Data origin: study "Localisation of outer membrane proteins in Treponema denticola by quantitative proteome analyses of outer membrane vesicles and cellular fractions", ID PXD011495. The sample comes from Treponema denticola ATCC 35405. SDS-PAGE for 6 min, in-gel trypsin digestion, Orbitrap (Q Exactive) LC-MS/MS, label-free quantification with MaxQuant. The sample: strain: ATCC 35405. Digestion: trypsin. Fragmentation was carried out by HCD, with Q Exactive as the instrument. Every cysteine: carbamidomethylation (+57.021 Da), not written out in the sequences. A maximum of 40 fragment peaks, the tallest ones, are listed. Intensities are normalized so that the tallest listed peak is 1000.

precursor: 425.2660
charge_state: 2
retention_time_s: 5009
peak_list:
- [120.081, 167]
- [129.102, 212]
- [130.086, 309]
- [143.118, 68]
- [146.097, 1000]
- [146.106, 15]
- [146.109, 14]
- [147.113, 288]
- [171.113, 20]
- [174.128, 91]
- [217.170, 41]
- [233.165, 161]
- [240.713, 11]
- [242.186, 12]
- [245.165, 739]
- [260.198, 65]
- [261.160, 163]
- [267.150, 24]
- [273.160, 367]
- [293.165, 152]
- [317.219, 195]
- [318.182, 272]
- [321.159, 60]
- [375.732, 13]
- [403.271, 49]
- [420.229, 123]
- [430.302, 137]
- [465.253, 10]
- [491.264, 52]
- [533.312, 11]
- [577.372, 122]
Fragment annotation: {"y1": 147.113, "y2": 260.198, "y3": 317.219, "y4": 430.302, "y5": 577.372, "b2": 273.160, "b3": 420.229, "b4": 533.312, "y1-H2O": 129.102, "y1-NH3": 130.086, "y2-H2O": 242.186, "a2": 245.165, "internal LG-CO": 143.118, "internal LG": 171.113, "internal FL-CO": 233.165, "internal FL": 261.160, "internal FLG": 318.182, "internal FFLG": 465.253, "immonium F": 120.081}
Candidate: (+26)-VFFLGIK (0.85)
Calculated monoisotopic mass: 848.5160 Da
Error: +1.7 ppm
Bond coverage: 5 of 6
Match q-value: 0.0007
Protein match: CarB family protein (TDE_2209, Q73KK9)
Location: 233-239
Protein's organism: Treponema denticola